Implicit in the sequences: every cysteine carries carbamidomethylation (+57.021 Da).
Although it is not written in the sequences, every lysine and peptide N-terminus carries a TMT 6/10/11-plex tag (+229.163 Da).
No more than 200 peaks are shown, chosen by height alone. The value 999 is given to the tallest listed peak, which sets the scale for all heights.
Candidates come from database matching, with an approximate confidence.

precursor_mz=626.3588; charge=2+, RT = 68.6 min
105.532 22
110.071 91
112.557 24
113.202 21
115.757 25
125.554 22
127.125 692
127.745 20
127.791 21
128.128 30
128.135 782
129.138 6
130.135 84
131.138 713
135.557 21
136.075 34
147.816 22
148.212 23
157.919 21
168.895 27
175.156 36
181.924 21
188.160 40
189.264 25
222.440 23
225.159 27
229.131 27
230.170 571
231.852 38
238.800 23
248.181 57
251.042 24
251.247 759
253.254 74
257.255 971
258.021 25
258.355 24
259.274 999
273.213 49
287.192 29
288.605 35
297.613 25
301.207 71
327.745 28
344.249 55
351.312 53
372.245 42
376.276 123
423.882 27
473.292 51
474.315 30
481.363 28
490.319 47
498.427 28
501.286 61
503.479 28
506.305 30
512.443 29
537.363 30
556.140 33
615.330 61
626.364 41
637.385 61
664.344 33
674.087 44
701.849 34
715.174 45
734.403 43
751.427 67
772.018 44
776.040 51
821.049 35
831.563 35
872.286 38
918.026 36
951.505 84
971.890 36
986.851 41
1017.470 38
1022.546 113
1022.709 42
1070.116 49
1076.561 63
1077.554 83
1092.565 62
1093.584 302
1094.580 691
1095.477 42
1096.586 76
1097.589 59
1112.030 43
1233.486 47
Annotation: 376.28 is y1 +K, 490.32 is y2 +N, 637.39 is y3 +F, 751.43 is y4 +N, 951.51 is y6 +AE, 301.21 is b1 +A, 372.25 is b2 +A, 501.29 is b3 +E, 615.33 is b4 +N, 734.40 is y4-NH3, 273.21 is a1, 344.25 is a2, 473.29 is a3, 230.17 is tag ion, 127.13 is reporter, 128.13 is reporter, 128.14 is reporter, 129.14 is reporter, 130.14 is reporter, 131.14 is reporter
Interpretation: AAENFNK (probable, 90%)
Mods: only the fixed ones
Cleavages seen: 6 of 6
Protein match: 5'-3' exoribonuclease 1 (MGAL_10B011686, A0A8B6FU85)
Species: Mytilus galloprovincialis
Observed mass: 1250.703 Da
Residues whose order the peaks leave open: none

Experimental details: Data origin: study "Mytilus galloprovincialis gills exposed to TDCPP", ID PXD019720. The sample was prepared from Mytilus galloprovincialis. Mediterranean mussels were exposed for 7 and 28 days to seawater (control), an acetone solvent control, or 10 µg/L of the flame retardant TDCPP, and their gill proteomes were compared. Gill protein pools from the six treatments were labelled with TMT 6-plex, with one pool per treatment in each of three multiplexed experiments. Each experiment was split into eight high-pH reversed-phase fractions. Recorded for this sample: run type: fraction series; material: gills; mixed conditions: control, solvent control (acetone) and TDCPP 10 µg/L at 7 and 28 days; extract: high pH reversed-phase peptide fraction; fraction: fraction 4. Protein cleavage by trypsin. The data come from LTQ Orbitrap Elite.